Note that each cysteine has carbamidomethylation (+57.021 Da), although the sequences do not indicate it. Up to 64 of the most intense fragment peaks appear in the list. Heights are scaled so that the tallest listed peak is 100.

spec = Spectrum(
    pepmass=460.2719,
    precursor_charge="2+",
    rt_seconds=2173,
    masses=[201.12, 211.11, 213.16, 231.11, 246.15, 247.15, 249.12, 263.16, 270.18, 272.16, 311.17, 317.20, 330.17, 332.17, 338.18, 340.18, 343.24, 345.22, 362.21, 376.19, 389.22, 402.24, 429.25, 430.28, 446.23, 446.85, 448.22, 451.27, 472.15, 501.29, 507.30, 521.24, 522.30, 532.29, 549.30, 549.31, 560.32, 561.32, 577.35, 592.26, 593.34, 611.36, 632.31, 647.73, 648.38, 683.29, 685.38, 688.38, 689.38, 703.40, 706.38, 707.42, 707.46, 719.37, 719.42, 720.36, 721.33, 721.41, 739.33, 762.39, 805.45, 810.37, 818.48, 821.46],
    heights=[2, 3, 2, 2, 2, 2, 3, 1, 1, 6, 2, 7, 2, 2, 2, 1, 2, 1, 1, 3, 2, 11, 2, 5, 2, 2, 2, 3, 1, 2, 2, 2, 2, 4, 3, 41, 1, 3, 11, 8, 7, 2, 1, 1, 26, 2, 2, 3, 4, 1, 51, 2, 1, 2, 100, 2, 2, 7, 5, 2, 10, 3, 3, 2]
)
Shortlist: {"TVAVFGLGR": "99%"}
Modifications: none; Elemental formula: C42H70N12O11; Monoisotopic mass: 918.5287 Da; Cleavages seen: 6 of 8; Organism: Caulobacter vibrioides; Precursor neutral mass: 918.529 Da; Residues the ladder does not order: L7-R9
What each peak is: b2 at 201.12, int VF at 247.15, b3 at 272.16, y3 at 345.22, y4 at 402.24, prec-H2O++ at 451.27, y5-NH3 at 532.29, y5 at 549.31, y6 at 648.38, y7 at 719.42, y8 at 818.48
Probably co-isolated: LVEFLAAR, 2+, precursor 459.77. Ions: b2 at 213.16, y4 at 430.28, y5 at 577.35, y6 at 706.38, y7 at 805.45

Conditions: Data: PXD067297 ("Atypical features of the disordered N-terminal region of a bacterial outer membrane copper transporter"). Species of origin: Caulobacter vibrioides NA1000. Sample details: strain: NA1000; medium: PYE. Proteins were proteolysed with trypsin. Spectrometer: timsTOF Pro.